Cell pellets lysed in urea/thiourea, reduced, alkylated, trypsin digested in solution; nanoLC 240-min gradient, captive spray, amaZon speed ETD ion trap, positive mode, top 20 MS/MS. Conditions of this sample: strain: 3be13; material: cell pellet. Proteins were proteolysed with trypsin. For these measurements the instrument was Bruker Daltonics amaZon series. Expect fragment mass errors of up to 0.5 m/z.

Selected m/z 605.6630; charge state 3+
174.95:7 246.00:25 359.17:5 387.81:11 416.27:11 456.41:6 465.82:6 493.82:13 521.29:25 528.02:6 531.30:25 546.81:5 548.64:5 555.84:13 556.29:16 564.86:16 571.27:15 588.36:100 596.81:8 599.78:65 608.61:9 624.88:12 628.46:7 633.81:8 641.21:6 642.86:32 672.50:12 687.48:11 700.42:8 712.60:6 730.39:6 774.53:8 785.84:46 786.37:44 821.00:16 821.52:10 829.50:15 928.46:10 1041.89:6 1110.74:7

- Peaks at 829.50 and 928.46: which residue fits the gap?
  gap=98.96; residue=valine (V); residue mass=99.07

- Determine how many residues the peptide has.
  It has 18 residues.

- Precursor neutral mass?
  Applying (m/z − 1.00728) × 3 yields 1813.967 Da.

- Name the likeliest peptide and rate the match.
  1) IELSETGVVLSVGDGIAR, probability 99%

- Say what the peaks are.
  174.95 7 y1
246.00 25 y2
359.17 5 y3
387.81 11 y8++
416.27 11 y4
456.41 6 ?
465.82 6 ?
493.82 13 y10++
521.29 25 b10++
528.02 6 ?
531.30 25 y5
546.81 5 ?
548.64 5 ?
555.84 13 b11-H2O++
556.29 16 ?
564.86 16 b11++
571.27 15 y6-NH3
588.36 100 y6
596.81 8 ?
599.78 65 precursor-H2O+++
608.61 9 ?
624.88 12 ?
628.46 7 ?
633.81 8 b13-H2O++
641.21 6 ?
642.86 32 b13++
672.50 12 ?
687.48 11 y7
700.42 8 b14++
712.60 6 ?
730.39 6 ?
774.53 8 y8
785.84 46 b16++
786.37 44 ?
821.00 16 b17++
821.52 10 ?
829.50 15 b8
928.46 10 b9
1041.89 6 ?
1110.74 7 b11-H2O

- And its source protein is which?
  ATP synthase subunit alpha (atpA, A0A5K7ZZS8, Desulfosarcina ovata), residues 23 to 40.